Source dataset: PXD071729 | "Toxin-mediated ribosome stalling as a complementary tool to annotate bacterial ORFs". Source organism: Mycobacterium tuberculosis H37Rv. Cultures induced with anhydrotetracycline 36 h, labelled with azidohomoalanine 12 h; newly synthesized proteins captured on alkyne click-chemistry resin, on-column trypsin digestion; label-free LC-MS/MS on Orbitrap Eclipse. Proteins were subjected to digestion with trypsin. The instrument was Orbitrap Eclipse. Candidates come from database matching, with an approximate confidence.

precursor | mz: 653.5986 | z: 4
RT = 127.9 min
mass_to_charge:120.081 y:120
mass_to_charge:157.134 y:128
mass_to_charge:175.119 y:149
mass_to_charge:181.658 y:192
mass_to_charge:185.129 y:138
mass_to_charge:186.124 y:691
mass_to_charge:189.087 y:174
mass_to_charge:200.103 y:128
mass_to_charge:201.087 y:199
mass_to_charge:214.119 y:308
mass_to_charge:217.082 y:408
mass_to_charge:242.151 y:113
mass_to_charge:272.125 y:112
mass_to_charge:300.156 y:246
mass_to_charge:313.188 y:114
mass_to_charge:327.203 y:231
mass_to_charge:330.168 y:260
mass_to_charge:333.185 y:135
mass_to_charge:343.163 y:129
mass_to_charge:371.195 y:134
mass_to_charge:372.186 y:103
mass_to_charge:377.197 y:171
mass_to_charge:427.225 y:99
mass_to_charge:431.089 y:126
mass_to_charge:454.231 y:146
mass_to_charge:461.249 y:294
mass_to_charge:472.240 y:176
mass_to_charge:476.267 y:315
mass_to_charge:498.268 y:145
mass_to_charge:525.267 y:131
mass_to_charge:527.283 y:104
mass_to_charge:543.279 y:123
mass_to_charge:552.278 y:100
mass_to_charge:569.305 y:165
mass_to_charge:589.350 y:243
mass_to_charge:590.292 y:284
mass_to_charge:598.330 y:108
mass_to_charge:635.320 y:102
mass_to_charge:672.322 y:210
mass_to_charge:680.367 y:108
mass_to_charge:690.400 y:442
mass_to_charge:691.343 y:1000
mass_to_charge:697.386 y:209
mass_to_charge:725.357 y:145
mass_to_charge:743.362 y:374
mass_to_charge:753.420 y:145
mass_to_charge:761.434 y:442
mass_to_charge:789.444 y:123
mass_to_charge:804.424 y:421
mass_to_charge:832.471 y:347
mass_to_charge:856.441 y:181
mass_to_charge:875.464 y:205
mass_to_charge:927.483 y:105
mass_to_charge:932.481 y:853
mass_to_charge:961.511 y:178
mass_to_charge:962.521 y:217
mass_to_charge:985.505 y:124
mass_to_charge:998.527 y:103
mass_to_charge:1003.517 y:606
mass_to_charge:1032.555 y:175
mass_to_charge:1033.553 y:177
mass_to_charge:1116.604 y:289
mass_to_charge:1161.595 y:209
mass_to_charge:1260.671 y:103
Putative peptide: SELAAAEALAAQLNAALAGALTEQSAR (99%)
Mods: none
Chemical formula: C110H187N33O40
Calculated mass: 2610.3613 Da
Matched intensity: 55%
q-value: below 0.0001
Protein match: Chromosome partition protein Smc (smc, P9WGF3)
Location: 672-698
Measured neutral mass: 2610.365 Da
Order not shown by the fragments: S1-E2, Q12-A16, S25-A26
Fragment assignments:
* 157.134 = internal LA-CO
* 175.119 = y1
* 185.129 = internal LA
* 189.087 = a2
* 200.103 = internal AQ
* 201.087 = internal AE
* 217.082 = b2
* 242.151 = internal QL
* 272.125 = internal AAE
* 313.188 = internal AQL
* 330.168 = b3
* 333.185 = y3
* 343.163 = internal AAAE
* 454.231 = b5-H2O
* 461.249 = y4
* 472.240 = b5
* 525.267 = b6-H2O
* 543.279 = b6
* 590.292 = y5
* 672.322 = b7
* 691.343 = y6
* 725.357 = b8-H2O
* 743.362 = b8
* 804.424 = y7
* 856.441 = b9
* 875.464 = y8
* 927.483 = b10
* 932.481 = y9
* 985.505 = y10-H2O
* 998.527 = b11
* 1003.517 = y10
* 1116.604 = y11
Looks chimeric with: NVLADLAVEAEAATIVAMR (3+), giving b2 214.119, b3 327.203, y3 377.197, y4 476.267, y5 589.350, y6 690.400, b7 697.386, y7 761.434, y8 832.471, y9 961.511, y10 1032.555, y11 1161.595, y12 1260.671